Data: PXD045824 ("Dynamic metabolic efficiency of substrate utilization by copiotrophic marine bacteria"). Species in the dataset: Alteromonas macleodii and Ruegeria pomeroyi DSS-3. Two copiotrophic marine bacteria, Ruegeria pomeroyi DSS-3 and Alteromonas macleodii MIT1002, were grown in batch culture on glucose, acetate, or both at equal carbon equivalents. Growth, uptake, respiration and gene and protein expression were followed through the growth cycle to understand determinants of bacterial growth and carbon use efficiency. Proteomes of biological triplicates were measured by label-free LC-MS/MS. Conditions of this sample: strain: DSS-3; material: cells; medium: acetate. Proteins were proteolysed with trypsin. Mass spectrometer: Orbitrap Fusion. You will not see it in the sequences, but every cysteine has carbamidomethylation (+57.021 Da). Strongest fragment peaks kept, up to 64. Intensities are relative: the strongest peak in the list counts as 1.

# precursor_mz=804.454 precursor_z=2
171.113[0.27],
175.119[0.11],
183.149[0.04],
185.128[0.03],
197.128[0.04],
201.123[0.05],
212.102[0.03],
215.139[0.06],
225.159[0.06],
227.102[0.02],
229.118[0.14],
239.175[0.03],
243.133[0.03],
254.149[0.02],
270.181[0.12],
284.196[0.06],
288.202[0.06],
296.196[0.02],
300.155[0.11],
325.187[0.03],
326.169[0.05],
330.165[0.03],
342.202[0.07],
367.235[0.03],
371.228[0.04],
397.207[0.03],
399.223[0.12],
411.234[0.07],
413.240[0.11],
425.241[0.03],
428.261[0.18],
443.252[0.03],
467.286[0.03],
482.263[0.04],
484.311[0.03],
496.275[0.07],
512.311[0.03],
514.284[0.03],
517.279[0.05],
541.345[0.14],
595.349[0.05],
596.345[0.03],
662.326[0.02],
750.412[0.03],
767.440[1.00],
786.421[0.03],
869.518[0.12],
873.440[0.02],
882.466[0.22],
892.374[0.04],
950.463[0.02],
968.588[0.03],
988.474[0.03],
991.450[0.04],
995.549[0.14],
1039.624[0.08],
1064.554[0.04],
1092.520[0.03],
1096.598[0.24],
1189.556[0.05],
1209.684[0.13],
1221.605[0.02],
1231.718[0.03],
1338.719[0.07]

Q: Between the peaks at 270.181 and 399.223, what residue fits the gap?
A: For a gap of 129.042, the match is glutamate (E), with residue mass 129.043.

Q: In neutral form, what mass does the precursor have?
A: 1606.893 Da; that is (m/z − 1.00728) times 2.

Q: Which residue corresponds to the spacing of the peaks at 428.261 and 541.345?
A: Gap of 113.084 observed, consistent with residue mass 113.084 for leucine or isoleucine (L/I).

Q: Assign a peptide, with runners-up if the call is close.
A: VAVELTLDPELPGVR [confident, 99%]

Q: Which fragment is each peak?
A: y1 +R (175.119) | y4 +PGV (428.261) | y5 +L (541.345) | y7 +PE (767.440) | y8 +D (882.466) | y9 +L (995.549) | y10 +T (1096.598) | y11 +L (1209.684) | y12 +E (1338.719) | b2 +VA (171.113) | b3 +V (270.181) | b4 +E (399.223) | b5 +L (512.311) | y4-17 (411.234) | y7-17 (750.412) | y11-18^2 (596.345) | b6-18 (595.349) | a4 (371.228) | a5 (484.311) | int. LT-18 (197.128) | int. VE-28 (201.123) | int. LT (215.139) | int. PE (227.102) | int. VE (229.118) | int. EL (243.133) | int. PGV (254.149) | int. AVE (300.155) | int. LDP (326.169) | int. TLD (330.165) | int. VEL (342.202) | int. LPGV (367.235) | int. ELPG (397.207) | int. AVEL (413.240) | int. VELT (443.252)

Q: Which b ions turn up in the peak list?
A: b2, b3, b4 and b5.

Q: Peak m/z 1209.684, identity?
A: m/z 1209.684 is assigned as y11, that is, the last 11 residues (LTLDPELPGVR), charge 1+.

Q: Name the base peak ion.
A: That peak, m/z 767.440, is y7: the last 7 residues (PELPGVR), charge 1+.